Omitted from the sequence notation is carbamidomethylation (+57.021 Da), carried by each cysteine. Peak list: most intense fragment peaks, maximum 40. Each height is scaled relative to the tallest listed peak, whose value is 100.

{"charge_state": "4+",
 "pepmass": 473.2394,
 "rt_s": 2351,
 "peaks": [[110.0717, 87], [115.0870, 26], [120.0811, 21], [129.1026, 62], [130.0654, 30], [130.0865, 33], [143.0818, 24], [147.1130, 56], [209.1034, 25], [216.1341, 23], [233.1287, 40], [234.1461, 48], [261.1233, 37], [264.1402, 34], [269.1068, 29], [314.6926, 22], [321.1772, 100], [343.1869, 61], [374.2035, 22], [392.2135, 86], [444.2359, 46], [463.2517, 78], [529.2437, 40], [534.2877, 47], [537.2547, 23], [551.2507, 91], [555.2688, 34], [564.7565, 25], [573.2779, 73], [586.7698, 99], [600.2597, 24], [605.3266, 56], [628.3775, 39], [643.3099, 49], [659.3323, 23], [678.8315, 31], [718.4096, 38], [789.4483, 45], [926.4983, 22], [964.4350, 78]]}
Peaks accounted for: y1 at 147.1130 | y2 at 234.1461 | y3 at 321.1772 | y4 at 392.2135 | y5 at 463.2517 | y6 at 534.2877 | y7 at 605.3266 | y8 at 718.4096 | y9 at 789.4483 | y10 at 926.4983 | y13(2+) at 659.3323 | b2 at 343.1869 | b4 at 573.2779 | b7 at 964.4350 | b8(2+) at 551.2507 | b9(2+) at 586.7698 | b10(2+) at 643.3099 | b11(2+) at 678.8315 | y1-18 at 129.1026 | y1-17 at 130.0865 | y2-18 at 216.1341 | y4-18 at 374.2035 | b4-18 at 555.2688 | a3 at 444.2359 | internal AA-28 at 115.0870 | internal AA at 143.0818 | internal HA at 209.1034 | internal PY-28 at 233.1287 | internal PY at 261.1233 | internal MH at 269.1068 | internal PYMHA at 600.2597 | imm H at 110.0717
Candidate sequences:
#1 RWETPYMHALAAAASSK - 99%
Modified residues: none | Theoretical neutral mass: 1888.9254 Da | Precursor error: +1.6 ppm | Bonds covered: 12 of 16 | Protein: Guanidinoacetate N-methyltransferase (GAMT, Q14353) | Protein's organism: Homo sapiens | Measured neutral mass: 1888.928 Da | Stretches of unproven order: R1-W2, E3-T4, P5-M7

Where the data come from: The material is from Homo sapiens. Fragmentation was done with HCD.